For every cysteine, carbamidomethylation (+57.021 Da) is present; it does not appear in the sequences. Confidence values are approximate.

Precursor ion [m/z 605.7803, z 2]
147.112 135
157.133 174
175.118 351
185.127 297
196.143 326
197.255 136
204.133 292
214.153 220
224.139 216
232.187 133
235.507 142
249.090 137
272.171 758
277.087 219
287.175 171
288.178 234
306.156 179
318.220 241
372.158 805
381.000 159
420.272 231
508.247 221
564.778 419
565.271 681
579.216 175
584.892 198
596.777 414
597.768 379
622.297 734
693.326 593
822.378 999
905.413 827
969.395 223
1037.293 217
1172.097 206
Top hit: QLM(ox)EANTTMR, 99%
Elemental formula: C47H83N15O18S2
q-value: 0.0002
Taxon: Bdellovibrio bacteriovorus
Order not fixed by the main ion series: Q1-L2
Fragment annotation:
y1	175.12
a2	214.15
b2-H2O	224.14
y2	306.16
b3-NH3	372.16
y4	508.25
precursor-H2O++	596.78
y5	622.30
y6	693.33
y7	822.38
b8	905.41
y8	969.40

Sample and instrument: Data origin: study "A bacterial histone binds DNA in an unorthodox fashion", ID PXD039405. Experimental condition: organism: Bdellovibrio bacteriovorus; material: cells; extract: whole cell extract; method: Q Exactive, HCD, 120 min gradient. Proteolysis was carried out with trypsin. Fragmentation mode: HCD.